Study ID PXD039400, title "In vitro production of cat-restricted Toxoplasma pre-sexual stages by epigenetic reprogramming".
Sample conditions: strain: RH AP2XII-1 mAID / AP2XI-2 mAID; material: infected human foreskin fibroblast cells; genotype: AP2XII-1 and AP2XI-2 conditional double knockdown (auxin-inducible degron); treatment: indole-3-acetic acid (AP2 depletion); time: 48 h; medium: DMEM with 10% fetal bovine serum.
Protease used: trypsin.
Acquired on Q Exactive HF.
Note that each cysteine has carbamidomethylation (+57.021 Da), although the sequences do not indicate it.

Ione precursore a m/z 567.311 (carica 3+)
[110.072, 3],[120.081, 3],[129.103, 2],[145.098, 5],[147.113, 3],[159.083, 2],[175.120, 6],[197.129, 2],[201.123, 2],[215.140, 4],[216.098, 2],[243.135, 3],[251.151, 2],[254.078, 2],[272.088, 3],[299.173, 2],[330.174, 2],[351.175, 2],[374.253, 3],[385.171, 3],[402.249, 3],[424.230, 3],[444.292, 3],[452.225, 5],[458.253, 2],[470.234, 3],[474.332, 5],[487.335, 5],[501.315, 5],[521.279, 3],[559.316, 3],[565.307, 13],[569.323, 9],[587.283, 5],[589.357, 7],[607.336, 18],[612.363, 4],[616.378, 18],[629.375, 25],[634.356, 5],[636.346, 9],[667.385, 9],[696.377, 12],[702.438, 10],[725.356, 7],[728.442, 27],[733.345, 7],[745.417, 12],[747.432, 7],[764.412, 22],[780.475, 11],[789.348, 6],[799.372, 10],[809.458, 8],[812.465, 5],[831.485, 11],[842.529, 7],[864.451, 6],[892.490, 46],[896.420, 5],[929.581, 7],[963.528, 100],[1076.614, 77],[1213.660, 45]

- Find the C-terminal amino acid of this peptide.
  Residue: arginine (R).

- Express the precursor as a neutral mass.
  (m/z − 1.00728) × 3 = 1698.911 Da.

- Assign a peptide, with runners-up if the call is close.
    TATNVHLAFEEIAKR (99%)

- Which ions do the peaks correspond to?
  - 963.528: y8
- 1076.614: y9
- 892.490: y7
- 1213.660: y10
- 764.412: y13(2+)
- 616.378: y5
- 607.336: y10(2+)
- 745.417: y6
- 175.120: y1
- 487.335: y4
- 145.098: a2
- 452.225: internal TNVH
- 215.140: internal EI-CO
- 243.135: internal EI
- 120.081: immonium F
- 374.253: y3
- 110.072: immonium H
- 216.098: internal TN
- 251.151: internal HL
- 351.175: internal NVH

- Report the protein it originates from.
  GTPase RAB7 (TGVEG_248880, B6KHB1, Toxoplasma gondii), residues 382 to 396; number of other genes with the same peptide: 1.

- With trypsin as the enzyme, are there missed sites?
  It contains 1, located after K14.

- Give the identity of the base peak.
  It is y8 at m/z 963.528: the last 8 residues (AFEEIAKR), charge 1+.

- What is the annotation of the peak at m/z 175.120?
  The ion observed at m/z 175.120 is y1. It represents the last residue (R), charge 1+.